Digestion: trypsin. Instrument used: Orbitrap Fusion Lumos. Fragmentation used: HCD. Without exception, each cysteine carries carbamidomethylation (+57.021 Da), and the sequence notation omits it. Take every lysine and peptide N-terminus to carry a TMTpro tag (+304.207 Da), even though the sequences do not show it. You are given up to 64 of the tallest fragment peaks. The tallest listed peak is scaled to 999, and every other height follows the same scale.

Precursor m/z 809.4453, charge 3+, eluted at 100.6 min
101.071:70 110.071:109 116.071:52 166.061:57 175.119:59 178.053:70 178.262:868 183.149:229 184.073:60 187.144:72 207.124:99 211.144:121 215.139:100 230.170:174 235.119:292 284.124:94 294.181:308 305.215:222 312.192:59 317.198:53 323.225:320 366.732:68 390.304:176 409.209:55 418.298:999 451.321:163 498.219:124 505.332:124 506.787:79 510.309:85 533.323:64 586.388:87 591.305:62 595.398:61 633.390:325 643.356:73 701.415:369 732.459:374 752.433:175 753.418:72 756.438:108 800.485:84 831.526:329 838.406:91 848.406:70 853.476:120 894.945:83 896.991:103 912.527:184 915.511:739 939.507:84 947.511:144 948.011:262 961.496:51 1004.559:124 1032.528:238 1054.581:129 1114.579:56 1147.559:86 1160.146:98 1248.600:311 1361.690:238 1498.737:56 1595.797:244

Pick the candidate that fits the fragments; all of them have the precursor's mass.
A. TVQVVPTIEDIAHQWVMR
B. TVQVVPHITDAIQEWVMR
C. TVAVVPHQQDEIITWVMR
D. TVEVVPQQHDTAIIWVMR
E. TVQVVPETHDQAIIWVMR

The answer is B. Ion types: b and y; matched: 9 for A, 15 for B, 4 for C, 5 for D and 9 for E.

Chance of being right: 99%
Fragment matches:
y1: 175.119
y4: 591.305
y6: 848.406
y7: 961.496
y8: 1032.528
y9: 1147.559
y10: 1248.600
y11: 1361.690
y12: 1498.737
y13: 1595.797
b2: 505.332
b3: 633.390
b4: 732.459
b5: 831.526
b7 2+: 533.323
imm. Q: 101.071
imm. H: 110.071
cleaved tag: 305.215